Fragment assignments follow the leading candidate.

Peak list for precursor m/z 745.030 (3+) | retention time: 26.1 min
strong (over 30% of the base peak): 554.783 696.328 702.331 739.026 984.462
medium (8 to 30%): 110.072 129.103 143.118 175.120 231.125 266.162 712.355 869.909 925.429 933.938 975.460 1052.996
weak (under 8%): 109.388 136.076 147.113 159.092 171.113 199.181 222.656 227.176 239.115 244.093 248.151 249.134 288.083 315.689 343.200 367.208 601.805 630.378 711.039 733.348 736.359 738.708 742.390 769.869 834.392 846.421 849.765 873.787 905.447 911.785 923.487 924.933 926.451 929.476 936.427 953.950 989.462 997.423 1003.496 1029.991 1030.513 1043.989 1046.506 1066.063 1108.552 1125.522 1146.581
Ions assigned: 110.072 (imm(H)); 136.076 (imm(Y)); 159.092 (imm(W)); 175.120 (y1); 222.656 (y3++); 239.115 (internal HT); 248.151 (b2-H2O); 249.134 (b2-NH3); 266.162 (b2); 315.689 (y5++); 367.208 (b3); 554.783 (y8++); 702.331 (y17+++); 712.355 (y11++); 739.026 (parent-H2O+++); 742.390 (y6-NH3); 769.869 (y12++); 834.392 (y13++); 869.909 (y14++); 905.447 (b8-H2O); 924.933 (y15-H2O++); 925.429 (y15-NH3++); 933.938 (y15++); 975.460 (y16-H2O++); 984.462 (y16++); 1029.991 (b17++); 1043.989 (y17-H2O++); 1052.996 (y17++); 1108.552 (y8); 1125.522 (b10)
Candidates, best first: {"KHTQAEDLSDWYEGELRR": 0.99}
PTMs: none
Elemental formula: C96H145N29O33
Share of listed intensity explained: 68%
Cleavages seen: 11 of 17
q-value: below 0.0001
Taxon: Nitratidesulfovibrio vulgaris

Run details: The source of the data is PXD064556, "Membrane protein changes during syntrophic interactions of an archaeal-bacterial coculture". Species listed for the study: Nitratidesulfovibrio vulgaris str. Hildenborough and Methanococcus maripaludis S2. Proteins were subjected to digestion with trypsin. Instrument: Orbitrap Exploris 480, HCD.